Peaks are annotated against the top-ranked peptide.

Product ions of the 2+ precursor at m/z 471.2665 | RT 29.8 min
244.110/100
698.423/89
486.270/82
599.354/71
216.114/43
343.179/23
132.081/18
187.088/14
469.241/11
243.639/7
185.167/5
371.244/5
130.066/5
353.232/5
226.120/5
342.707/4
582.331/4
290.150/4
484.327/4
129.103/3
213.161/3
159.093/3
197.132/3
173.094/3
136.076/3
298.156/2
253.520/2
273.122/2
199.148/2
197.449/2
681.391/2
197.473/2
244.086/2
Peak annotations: 290.15 [y2]; 486.27 [y4]; 243.64 [y4²⁺]; 599.35 [y5]; 698.42 [y6]; 244.11 [b2]; 343.18 [b3]; 273.12 [y2-NH3]; 469.24 [y4-NH3]; 582.33 [y5-NH3]; 681.39 [y6-NH3]; 216.11 [a2]; 185.17 [VL-CO internal]; 197.13 [PV internal]; 213.16 [VL internal]; 353.23 [PVR internal]; 159.09 [immonium W]
Proposed sequence: GWVLPVRD (prob. 0.98)
Calculated monoisotopic mass: 940.5131 Da
Precursor error: +5.7 ppm
Intensity explained: 86%
Backbone bonds with an ion: 4 of 7
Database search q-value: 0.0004
Order taken from the database: G1-W2, P5-V6, R7-D8

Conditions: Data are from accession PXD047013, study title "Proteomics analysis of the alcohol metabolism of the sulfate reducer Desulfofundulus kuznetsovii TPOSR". The sample was sourced from Desulfofundulus sp. TPOSR. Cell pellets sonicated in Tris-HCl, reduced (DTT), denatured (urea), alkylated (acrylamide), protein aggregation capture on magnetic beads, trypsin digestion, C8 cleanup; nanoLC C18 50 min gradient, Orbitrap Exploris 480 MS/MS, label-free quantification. Sample details: strain: TPOSR (DSM 110707); genome: GCF_011393055.1; material: cells; time: mid-exponential phase. The digestion used trypsin. Instrument = Orbitrap Exploris 480; fragmentation = HCD.